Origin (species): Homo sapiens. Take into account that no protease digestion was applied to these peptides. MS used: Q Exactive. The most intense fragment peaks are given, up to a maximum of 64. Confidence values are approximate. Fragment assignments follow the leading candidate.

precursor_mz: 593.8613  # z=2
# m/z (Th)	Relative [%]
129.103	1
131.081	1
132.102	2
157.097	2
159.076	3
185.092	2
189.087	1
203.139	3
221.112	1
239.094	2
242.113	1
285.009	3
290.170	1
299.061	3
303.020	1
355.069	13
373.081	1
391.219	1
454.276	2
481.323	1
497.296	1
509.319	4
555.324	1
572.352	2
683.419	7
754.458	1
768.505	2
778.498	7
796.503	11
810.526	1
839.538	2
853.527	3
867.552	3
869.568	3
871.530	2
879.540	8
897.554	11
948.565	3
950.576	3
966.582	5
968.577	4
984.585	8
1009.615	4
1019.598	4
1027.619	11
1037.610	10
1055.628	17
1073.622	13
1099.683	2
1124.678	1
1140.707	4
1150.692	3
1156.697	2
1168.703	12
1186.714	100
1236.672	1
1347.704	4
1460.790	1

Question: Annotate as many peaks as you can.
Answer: 132.102 y1, 203.139 y2, 290.170 y3, 391.219 y4, 1099.683 y10, 185.092 b2, 454.276 b4, 555.324 b5, 683.419 b6, 796.503 b7, 897.554 b8, 984.585 b9, 1055.628 b10, 871.530 y8-H2O, 778.498 b7-H2O, 879.540 b8-H2O, 1037.610 b10-H2O, 157.097 a2, 768.505 a7, 1027.619 a10, 1186.714 precursor

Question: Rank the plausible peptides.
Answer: SPLRTKLTSAL
Reliability: secure, 99%

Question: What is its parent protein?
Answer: Interferon-induced protein with tetratricopeptide repeats 5 (IFIT5, Q13325), residues 410 to 420.